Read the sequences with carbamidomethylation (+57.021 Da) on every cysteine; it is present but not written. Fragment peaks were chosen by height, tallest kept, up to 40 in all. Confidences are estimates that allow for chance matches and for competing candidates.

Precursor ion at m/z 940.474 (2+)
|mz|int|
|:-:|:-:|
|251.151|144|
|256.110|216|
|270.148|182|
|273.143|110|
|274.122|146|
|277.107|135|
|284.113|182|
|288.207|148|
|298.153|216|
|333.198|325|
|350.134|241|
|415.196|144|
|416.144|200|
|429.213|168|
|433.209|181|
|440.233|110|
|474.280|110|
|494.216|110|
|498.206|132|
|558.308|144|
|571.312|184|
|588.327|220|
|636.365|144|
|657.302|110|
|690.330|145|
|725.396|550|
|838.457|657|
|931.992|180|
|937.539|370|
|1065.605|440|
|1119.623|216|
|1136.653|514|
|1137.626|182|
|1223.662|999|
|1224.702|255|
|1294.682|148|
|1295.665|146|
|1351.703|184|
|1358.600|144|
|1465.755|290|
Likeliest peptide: IDWNQSAQVLHNWIR
Estimated probability: 0.90
PTMs: none; Elemental formula: C85H126N26O23; Theoretical neutral mass: 1878.9489 Da; Matched intensity: 54%; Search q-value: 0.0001; Residues the ladder does not order: I1-W3, I14-R15
Peak assignments:
251.151 internal LH
288.207 y_2
415.196 b_3
474.280 y_3
588.327 y_4
657.302 b_5
725.396 y_5
838.457 y_6
937.539 y_7
1065.605 y_8
1119.623 y_9-17
1136.653 y_9
1223.662 y_10
1351.703 y_11
1465.755 y_12

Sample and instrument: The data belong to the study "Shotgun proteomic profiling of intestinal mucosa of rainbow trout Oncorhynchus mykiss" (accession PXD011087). Species: Oncorhynchus mykiss. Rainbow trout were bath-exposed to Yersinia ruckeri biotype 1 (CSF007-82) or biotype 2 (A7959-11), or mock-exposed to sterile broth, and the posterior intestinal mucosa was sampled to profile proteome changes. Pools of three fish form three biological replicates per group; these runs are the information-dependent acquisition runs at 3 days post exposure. Sample conditions: material: posterior intestinal mucosa; treatment: Yersinia ruckeri biotype 1 (CSF007-82) bath exposure; time: 3 days post exposure; extract: FASP tryptic digest. Enzyme: trypsin. Spectra from TripleTOF 5600.